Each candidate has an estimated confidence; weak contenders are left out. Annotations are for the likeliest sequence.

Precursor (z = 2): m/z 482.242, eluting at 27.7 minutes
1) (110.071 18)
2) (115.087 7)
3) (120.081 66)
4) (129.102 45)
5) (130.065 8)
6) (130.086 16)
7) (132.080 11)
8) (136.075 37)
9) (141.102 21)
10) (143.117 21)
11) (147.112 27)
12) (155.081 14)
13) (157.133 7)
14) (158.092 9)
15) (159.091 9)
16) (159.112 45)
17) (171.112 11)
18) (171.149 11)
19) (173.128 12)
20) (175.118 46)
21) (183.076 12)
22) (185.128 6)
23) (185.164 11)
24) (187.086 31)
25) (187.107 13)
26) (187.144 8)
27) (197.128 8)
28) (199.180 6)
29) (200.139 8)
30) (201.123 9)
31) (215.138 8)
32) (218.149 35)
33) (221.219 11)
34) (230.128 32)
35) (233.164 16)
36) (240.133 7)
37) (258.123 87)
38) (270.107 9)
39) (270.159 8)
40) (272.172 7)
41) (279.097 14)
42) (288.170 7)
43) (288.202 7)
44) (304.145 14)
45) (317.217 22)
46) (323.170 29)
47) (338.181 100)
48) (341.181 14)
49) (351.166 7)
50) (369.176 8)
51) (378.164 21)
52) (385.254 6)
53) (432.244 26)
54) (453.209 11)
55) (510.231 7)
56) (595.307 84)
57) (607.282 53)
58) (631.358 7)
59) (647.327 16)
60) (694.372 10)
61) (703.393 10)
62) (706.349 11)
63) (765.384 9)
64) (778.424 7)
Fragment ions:
* 147.112 = y(1)
* 218.149 = y(2)
* 317.217 = y(3)
* 432.244 = y(4)
* 595.307 = y(5)
* 694.372 = y(6)
* 183.076 = b(2)
* 270.107 = b(3)
* 369.176 = b(4)
* 129.102 = y(1)-H2O
* 130.086 = y(1)-NH3
* 200.139 = y(2)-H2O
* 201.123 = y(2)-NH3
* 351.166 = b(4)-H2O
* 155.081 = a(2)
* 341.181 = a(4)
* 378.164 = internal VYD
* 136.075 = imm Y
Interpretation: (pyro)-QASVYDVAK
Chance of being right: 0.99
Modified residues: cyclisation to pyroglutamate on the N-terminus
Calculated monoisotopic mass: 962.4709 Da
Intensity explained: 32%
Bond coverage: 7 of 8
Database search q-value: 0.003
Measured neutral mass: 962.469 Da

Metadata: Recorded for this sample: organism: Homo sapiens; material: ancient dental calculus; protein fraction: insoluble (GuHCl). Digestion enzyme: trypsin.